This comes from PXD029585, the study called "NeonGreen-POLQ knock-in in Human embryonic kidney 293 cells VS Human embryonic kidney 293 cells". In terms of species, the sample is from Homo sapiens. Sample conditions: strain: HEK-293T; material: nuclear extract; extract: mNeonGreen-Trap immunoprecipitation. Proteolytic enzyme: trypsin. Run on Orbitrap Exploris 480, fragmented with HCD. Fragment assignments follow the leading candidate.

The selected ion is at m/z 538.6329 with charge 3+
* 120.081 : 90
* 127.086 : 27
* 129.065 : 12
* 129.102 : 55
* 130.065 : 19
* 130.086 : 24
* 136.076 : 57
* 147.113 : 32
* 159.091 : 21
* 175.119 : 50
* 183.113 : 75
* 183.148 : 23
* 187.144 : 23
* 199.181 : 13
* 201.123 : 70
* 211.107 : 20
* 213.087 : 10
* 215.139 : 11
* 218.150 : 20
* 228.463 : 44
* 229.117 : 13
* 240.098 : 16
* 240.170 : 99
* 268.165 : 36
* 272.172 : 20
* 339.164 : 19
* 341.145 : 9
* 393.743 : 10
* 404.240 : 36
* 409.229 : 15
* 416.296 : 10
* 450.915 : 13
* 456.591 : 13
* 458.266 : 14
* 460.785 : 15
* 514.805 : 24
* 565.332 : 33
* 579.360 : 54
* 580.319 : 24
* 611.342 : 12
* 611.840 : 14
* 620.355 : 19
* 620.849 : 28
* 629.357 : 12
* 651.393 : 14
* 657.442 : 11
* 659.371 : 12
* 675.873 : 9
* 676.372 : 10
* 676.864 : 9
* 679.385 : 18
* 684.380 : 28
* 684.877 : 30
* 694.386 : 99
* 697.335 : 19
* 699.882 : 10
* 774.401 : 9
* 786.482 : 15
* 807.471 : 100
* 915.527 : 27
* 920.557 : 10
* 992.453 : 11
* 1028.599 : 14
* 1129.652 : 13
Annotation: [(147.113, "y1+"), (218.150, "y2+"), (657.442, "y6+"), (786.482, "y7+"), (393.743, "y7++"), (915.527, "y8+"), (458.266, "y8++"), (1028.599, "y9+"), (514.805, "y9++"), (1129.652, "y10+"), (565.332, "y10++"), (629.357, "y11++"), (229.117, "b2+"), (129.102, "y1-H2O+"), (130.086, "y1-NH3+"), (620.355, "y11-H2O++"), (620.849, "y11-NH3++"), (684.380, "y12-H2O++"), (684.877, "y12-NH3++"), (211.107, "b2-H2O+"), (339.164, "b3-H2O+"), (201.123, "a2+")]
Potential peptides:
#1 EVQQTLEELRAVAK (99%)
Modified residues: none
Formula: C69H120N20O24
Calculated mass: 1612.8784 Da
Error: -1.0 ppm
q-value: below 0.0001
Protein: S1 RNA-binding domain-containing protein 1 (SRBD1, Q8N5C6)
Protein positions: 263-276
Species: Homo sapiens